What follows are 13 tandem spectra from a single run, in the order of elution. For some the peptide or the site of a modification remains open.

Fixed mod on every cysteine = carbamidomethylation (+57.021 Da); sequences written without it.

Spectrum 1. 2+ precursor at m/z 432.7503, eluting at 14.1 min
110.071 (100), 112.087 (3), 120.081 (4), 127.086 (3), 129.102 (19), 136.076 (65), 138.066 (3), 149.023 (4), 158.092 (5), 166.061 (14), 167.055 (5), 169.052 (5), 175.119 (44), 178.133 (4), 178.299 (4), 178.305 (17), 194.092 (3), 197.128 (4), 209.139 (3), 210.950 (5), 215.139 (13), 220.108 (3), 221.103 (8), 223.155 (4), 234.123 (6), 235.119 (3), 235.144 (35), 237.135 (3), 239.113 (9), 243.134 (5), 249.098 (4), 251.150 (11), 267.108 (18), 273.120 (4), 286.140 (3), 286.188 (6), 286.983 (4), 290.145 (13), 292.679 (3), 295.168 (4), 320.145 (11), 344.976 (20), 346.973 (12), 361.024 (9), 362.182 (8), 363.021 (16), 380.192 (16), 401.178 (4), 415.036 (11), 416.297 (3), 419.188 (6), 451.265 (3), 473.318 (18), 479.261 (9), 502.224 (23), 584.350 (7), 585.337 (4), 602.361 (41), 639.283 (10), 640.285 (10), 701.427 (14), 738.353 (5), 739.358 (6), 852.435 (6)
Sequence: YVEGLKR
ID confidence: 95%
Identified fragments:
112.087,R-NH3 immonium
136.076,Y immonium
158.092,y1-NH3
175.119,y1
235.144,a2
286.140,internal-VEG
286.188,y2-NH3
292.679,y5-H2O++
416.297,y3
473.318,y4
584.350,y5-H2O
585.337,y5-NH3
602.361,y5
701.427,y6

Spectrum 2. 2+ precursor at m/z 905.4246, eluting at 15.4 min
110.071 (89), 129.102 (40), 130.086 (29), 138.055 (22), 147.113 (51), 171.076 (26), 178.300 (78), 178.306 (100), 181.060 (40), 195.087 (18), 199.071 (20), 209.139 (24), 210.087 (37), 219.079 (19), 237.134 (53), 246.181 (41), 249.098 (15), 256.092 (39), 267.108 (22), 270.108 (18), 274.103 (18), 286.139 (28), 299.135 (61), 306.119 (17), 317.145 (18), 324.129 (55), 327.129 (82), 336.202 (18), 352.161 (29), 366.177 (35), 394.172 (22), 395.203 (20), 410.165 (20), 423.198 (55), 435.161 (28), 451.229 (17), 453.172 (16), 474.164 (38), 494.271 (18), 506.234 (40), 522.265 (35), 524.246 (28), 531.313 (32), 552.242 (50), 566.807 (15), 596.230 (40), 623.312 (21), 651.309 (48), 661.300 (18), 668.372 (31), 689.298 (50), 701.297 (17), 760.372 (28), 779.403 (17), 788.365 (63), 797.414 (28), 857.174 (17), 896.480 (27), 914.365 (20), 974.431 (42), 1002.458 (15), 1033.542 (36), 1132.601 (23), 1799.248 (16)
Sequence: ESGAM(+15.99)ADVHVEHGEVVK
ID confidence: 99%
Identified fragments:
110.071,H immonium
129.102,y1-H2O
130.086,y1-NH3
147.113,y1
199.071,b2-H2O
246.181,y2
256.092,b3-H2O
274.103,b3
286.139,internal-ADV
306.119,internal-EHG-H2O
324.129,internal-EHG
327.129,b4-H2O
336.202,internal-VHV
352.161,internal-DVH
366.177,internal-HVE
423.198,internal-ADVH
451.229,internal-DVHV
453.172,internal-EHGE
474.164,b5-H2O
531.313,y5
566.807,y10++
668.372,y6
779.403,y7-H2O
797.414,y7
896.480,y8
914.365,b9
1033.542,y9
1132.601,y10

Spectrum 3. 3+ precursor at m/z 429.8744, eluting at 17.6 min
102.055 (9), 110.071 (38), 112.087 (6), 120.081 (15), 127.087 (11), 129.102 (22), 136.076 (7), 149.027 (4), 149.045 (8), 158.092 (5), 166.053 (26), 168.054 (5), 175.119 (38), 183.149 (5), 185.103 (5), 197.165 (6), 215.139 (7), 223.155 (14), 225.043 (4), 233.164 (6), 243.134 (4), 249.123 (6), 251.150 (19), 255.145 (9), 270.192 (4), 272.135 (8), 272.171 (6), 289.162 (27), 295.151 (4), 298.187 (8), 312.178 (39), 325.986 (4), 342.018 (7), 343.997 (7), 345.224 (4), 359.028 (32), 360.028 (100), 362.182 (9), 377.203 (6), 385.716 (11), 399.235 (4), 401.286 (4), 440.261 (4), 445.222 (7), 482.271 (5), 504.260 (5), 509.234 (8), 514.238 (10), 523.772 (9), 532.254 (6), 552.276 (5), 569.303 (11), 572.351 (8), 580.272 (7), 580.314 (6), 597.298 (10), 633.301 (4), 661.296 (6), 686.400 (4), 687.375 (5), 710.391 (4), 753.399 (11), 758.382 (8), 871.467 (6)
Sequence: unknown

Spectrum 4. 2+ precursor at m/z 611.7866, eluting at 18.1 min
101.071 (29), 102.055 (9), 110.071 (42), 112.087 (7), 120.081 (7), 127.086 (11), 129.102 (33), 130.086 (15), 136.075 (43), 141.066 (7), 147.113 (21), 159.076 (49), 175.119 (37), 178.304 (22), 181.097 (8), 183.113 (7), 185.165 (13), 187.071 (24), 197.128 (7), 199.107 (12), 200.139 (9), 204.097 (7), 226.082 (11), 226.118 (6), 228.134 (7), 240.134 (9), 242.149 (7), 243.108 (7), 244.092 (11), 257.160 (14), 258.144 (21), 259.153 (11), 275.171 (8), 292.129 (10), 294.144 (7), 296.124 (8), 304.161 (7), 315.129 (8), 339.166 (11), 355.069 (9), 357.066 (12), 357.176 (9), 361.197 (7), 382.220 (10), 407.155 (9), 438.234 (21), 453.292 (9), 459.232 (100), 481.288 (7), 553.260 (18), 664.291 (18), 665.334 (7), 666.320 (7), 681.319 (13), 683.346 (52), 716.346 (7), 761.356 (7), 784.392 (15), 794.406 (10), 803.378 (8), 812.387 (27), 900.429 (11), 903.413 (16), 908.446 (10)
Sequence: DAQNLQDYQK
ID confidence: 99%
Identified fragments:
101.071,Q immonium
129.102,y1-H2O
130.086,y1-NH3
136.075,Y immonium
147.113,y1
159.076,a2
187.071,b2
257.160,y2-H2O
258.144,y2-NH3
275.171,y2
315.129,b3
357.176,internal-LQD
407.155,internal-QDY
438.234,y3
553.260,y4
664.291,y5-NH3
681.319,y5
794.406,y6
908.446,y7

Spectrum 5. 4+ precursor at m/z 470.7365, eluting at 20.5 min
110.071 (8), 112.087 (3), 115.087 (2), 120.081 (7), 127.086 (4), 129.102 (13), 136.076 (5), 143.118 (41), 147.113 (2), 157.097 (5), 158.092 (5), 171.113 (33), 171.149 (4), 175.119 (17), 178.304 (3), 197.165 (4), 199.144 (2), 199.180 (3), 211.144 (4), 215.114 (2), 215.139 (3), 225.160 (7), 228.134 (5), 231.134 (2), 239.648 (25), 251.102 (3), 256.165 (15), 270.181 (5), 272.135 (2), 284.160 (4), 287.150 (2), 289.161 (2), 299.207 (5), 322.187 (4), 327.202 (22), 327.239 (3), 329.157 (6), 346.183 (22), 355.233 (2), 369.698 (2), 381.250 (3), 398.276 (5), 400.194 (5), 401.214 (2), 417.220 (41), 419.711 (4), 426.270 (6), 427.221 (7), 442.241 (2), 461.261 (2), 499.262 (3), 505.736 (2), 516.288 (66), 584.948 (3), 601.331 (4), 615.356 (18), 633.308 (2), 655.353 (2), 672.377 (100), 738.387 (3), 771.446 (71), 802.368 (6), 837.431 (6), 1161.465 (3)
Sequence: no reliable match

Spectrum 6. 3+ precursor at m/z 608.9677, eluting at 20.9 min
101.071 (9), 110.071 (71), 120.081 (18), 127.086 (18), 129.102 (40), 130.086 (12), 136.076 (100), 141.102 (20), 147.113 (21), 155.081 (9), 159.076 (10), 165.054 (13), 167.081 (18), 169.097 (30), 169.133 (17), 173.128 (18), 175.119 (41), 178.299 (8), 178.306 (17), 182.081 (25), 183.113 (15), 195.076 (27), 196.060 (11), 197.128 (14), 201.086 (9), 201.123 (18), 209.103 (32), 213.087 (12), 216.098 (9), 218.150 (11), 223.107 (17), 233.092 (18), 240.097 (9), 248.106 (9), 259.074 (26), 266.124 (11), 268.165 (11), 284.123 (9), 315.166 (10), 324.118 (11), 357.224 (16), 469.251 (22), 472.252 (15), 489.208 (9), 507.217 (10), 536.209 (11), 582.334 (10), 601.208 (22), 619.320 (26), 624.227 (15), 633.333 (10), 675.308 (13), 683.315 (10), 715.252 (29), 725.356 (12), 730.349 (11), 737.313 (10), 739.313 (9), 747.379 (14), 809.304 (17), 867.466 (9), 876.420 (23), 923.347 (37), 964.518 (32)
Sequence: LSAEAM(+15.99)QNPGEVIHQGK
ID confidence: 90%
Identified fragments:
101.071,Q immonium
110.071,H immonium
129.102,y1-H2O
130.086,y1-NH3
147.113,y1
173.128,a2
183.113,b2-H2O
201.123,b2
315.166,y3-NH3
469.251,y4
582.334,y5
867.466,y8
964.518,y9

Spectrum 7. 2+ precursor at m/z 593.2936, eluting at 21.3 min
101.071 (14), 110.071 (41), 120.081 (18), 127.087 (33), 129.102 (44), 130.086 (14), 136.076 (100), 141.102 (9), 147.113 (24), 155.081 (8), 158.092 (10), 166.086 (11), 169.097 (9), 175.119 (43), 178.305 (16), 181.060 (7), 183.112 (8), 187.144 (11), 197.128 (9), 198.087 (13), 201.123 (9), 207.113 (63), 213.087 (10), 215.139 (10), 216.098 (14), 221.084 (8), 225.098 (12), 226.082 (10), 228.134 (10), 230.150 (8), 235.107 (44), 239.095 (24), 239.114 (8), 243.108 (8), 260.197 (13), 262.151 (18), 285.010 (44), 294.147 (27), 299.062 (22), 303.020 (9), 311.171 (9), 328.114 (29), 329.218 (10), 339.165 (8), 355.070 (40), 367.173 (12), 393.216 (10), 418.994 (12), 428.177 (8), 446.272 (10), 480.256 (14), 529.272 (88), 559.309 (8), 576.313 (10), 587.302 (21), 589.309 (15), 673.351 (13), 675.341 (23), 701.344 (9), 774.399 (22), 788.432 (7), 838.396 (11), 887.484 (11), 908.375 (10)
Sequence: YALTNTEVM(+15.99)K
ID confidence: 85%
Identified fragments:
129.102,y1-H2O
130.086,y1-NH3
136.076,Y immonium
147.113,y1
207.113,a2
230.150,y2-CH4SO
235.107,b2
294.147,y2
329.218,y3-CH4SO
393.216,y3
559.309,y5-CH4SO
673.351,y6-CH4SO
774.399,y7-CH4SO
838.396,y7
887.484,y8-CH4SO

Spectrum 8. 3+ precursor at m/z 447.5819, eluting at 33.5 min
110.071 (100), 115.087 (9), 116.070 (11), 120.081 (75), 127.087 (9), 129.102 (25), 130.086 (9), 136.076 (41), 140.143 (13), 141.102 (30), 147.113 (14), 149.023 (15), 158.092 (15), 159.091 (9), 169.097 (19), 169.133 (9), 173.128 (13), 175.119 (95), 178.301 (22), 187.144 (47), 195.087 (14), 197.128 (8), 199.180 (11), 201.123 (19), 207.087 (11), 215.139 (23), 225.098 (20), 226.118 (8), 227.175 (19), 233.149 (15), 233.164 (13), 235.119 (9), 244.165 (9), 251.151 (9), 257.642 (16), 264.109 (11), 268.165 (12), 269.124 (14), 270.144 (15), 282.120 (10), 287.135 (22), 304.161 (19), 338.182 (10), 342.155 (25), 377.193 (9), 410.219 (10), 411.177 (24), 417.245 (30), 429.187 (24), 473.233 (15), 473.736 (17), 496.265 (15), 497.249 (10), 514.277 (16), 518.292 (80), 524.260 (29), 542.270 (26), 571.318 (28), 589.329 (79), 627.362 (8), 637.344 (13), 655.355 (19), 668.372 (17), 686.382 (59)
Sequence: FGHSLLPATIER
ID confidence: 99%
Identified fragments:
110.071,H immonium
120.081,F immonium
141.102,internal-PA-CO
158.092,y1-NH3
169.097,internal-PA
173.128,internal-SL-CO
175.119,y1
187.144,internal-TI-CO
195.087,internal-GH
197.128,internal-TI-H2O
199.180,internal-LL-CO
201.123,internal-SL
207.087,internal-HS-H2O
215.139,internal-TI
225.098,internal-HS
227.175,internal-LL
264.109,internal-GHS-H2O
270.144,internal-PAT
282.120,internal-GHS
287.135,y2-NH3
304.161,y2
338.182,internal-HSL
342.155,b3
411.177,b4-H2O
417.245,y3
429.187,b4
514.277,a5
518.292,y4
524.260,b5-H2O
542.270,b5
571.318,y5-H2O
589.329,y5
627.362,a6
637.344,b6-H2O
655.355,b6
668.372,y6-H2O
686.382,y6

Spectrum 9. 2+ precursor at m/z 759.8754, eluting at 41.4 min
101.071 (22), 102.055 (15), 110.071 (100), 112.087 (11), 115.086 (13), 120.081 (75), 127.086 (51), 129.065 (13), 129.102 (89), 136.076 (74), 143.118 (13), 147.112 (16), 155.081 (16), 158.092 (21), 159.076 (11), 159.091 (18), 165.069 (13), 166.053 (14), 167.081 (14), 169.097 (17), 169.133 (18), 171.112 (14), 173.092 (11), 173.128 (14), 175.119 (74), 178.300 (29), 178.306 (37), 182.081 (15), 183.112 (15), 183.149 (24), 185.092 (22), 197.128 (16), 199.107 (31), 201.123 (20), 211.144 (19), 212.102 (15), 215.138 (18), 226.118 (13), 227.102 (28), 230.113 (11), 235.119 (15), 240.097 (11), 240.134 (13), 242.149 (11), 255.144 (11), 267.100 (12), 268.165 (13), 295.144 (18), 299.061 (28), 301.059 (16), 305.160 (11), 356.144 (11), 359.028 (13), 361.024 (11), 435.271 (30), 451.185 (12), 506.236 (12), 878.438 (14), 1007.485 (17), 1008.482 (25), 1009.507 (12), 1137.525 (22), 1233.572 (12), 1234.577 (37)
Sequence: ATIPEEEQADIFR
ID confidence: 90%
Identified fragments:
101.071,Q immonium
102.055,E immonium
112.087,R-NH3 immonium
120.081,F immonium
155.081,b2-H2O
158.092,y1-NH3
173.092,b2
175.119,y1
268.165,b3-H2O
305.160,y2-NH3
356.144,internal-PEE
435.271,y3
878.438,y7
1007.485,y8
1233.572,y10

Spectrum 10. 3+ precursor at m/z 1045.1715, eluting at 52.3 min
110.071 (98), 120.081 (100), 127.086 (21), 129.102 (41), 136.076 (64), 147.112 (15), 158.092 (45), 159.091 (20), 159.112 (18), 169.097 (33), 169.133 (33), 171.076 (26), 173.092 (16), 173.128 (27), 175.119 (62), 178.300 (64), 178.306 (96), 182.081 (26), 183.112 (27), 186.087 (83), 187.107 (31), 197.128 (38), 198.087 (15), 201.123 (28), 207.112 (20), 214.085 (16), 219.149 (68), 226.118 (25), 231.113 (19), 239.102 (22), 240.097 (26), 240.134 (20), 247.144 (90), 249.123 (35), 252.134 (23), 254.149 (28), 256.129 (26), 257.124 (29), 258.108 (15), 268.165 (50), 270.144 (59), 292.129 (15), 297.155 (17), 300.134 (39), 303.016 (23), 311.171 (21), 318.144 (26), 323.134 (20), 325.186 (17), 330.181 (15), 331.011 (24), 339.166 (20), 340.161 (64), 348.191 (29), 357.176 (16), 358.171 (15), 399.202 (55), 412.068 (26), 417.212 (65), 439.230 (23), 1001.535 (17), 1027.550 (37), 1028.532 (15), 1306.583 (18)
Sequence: no confident match

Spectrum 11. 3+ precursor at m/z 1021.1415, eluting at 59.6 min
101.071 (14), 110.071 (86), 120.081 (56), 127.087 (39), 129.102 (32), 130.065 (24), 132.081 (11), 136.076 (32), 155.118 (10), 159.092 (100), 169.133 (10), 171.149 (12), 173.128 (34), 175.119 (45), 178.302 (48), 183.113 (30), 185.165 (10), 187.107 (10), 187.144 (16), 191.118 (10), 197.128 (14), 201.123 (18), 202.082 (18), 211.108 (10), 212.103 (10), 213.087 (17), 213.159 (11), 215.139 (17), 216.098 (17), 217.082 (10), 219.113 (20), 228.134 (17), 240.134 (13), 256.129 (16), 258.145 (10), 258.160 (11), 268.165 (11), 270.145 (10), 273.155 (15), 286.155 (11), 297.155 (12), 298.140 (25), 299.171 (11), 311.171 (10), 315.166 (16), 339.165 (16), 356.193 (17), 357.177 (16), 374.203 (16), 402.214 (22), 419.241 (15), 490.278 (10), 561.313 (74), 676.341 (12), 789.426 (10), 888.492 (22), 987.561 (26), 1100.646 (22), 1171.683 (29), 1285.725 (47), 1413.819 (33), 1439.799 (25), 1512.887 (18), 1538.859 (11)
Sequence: no confident match

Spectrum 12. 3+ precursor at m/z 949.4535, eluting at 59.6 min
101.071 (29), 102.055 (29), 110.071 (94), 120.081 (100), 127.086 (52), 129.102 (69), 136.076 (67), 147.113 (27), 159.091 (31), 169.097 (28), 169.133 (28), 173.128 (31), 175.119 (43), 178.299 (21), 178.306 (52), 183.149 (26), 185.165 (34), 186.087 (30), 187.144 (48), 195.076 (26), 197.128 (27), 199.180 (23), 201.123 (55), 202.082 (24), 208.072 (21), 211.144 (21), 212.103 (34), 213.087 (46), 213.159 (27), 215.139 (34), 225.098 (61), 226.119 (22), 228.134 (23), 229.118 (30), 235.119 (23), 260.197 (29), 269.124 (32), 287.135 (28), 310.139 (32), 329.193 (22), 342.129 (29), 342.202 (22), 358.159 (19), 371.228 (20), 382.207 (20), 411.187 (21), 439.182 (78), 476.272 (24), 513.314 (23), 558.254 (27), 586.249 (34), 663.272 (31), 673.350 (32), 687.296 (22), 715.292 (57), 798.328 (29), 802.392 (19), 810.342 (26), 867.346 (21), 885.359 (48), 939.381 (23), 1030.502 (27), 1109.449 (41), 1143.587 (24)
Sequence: SHPPDEFETSIGQTLLDLEM(+15.99)NSELK
ID confidence: 90%
Identified fragments:
101.071,Q immonium
102.055,E immonium
110.071,H immonium
120.081,F immonium
129.102,y1-H2O
147.113,y1
225.098,b2
260.197,y2
269.124,internal-GQT-H2O
287.135,internal-GQT
310.139,internal-PPD
342.129,internal-PDE
342.202,internal-LLD
358.159,internal-DLE
371.228,y3-H2O
439.182,internal-PPDE
476.272,y4
586.249,internal-PPDEF
663.272,b6
673.350,y6-CH4SO
715.292,internal-PPDEFE
802.392,y7-CH4SO
810.342,b7
939.381,b8
1030.502,y9-CH4SO
1109.449,b10-H2O
1143.587,y10-CH4SO

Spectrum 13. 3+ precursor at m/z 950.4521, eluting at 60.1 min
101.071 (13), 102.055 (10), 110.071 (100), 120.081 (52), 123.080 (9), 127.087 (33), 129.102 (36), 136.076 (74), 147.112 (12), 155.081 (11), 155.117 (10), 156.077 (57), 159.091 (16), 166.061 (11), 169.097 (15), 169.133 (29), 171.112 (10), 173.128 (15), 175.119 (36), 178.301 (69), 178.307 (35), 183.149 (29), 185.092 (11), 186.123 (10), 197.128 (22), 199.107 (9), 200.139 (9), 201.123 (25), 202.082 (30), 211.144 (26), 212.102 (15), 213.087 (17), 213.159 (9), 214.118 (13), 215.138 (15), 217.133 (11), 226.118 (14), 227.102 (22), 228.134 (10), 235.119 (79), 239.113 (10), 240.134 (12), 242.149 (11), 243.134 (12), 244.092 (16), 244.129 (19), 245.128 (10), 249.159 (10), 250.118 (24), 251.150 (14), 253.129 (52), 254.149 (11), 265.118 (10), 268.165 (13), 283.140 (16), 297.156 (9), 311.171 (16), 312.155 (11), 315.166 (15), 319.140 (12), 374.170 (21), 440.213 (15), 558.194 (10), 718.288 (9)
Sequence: unassigned

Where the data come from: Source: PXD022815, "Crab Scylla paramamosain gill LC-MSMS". Sample species: Scylla paramamosain. Protease used: trypsin. Instrument: Orbitrap Fusion Lumos; fragmentation: HCD.